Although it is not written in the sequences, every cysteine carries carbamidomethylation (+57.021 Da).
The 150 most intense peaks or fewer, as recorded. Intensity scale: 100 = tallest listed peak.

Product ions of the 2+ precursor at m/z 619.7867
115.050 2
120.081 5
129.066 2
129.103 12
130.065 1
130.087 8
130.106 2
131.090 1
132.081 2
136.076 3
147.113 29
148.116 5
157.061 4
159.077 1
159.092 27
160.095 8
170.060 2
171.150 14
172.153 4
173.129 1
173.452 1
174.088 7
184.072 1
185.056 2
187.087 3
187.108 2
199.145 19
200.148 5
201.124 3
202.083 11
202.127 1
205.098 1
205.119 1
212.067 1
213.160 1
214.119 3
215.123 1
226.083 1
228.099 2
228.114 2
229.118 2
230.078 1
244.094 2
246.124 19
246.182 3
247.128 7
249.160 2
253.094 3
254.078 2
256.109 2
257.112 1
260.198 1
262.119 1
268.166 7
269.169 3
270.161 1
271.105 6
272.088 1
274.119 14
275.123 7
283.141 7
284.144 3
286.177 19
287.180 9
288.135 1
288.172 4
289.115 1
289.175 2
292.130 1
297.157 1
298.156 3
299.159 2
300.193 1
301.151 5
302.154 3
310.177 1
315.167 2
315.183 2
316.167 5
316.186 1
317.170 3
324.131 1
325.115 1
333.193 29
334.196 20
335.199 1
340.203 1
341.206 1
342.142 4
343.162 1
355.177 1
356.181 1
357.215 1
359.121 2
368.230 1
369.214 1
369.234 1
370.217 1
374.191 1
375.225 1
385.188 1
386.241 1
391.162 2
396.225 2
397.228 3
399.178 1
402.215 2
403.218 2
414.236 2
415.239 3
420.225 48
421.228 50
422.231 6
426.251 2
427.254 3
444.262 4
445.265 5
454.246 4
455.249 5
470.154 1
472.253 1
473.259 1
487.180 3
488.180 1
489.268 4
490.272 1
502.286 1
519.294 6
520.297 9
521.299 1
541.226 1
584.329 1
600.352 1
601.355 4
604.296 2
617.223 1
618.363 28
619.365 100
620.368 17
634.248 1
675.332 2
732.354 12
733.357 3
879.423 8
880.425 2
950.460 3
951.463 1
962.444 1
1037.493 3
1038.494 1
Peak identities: y1 (147.113), y2 (246.182), y3 (375.225), y4 (489.268), y5 (604.296), y6 (675.332), y7 (732.354), y8 (879.423), y9 (950.460), y10 (1037.493), b2 (202.083), b3 (289.115), y1-H2O (129.103), y1-NH3 (130.087), y3-H2O (357.215), b2-H2O (184.072), b2-NH3 (185.056), b3-H2O (271.105), b3-NH3 (272.088), b4-H2O (342.142), a2 (174.088), internal GAD (244.094), internal NEV (343.162), internal DNE (359.121), internal FGAD (391.162), Imm-F (120.081), y1-H2O M+1 (130.106), y1-NH3 M+1 (131.090), y1 M+1 (148.116), y4 M+1 (490.272), y7 M+1 (733.357), y8 M+1 (880.425), y9 M+1 (951.463), y10 M+1 (1038.494)
Rank 1: NSSAFGADNEVK (0.99)
Modified residues: none | Calculated monoisotopic mass: 1237.5575 Da | Error: +1.1 ppm | Matched intensity: 19% | Protein match: Hep/Hag repeat protein (HMPREF0397_2100, D5RFW5) | Measured neutral mass: 1237.559 Da | Order not shown by the fragments: N1-S2

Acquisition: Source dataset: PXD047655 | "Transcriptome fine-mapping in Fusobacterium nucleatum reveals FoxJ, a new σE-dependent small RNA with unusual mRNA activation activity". Sample organism: Fusobacterium nucleatum subsp. nucleatum ATCC 23726. The sample: strain: ATCC 23726; material: cells; genome: NZ_CP028109.1. Proteolytic enzyme: trypsin. The measurements used Orbitrap Fusion as the mass spectrometer and HCD for fragmentation.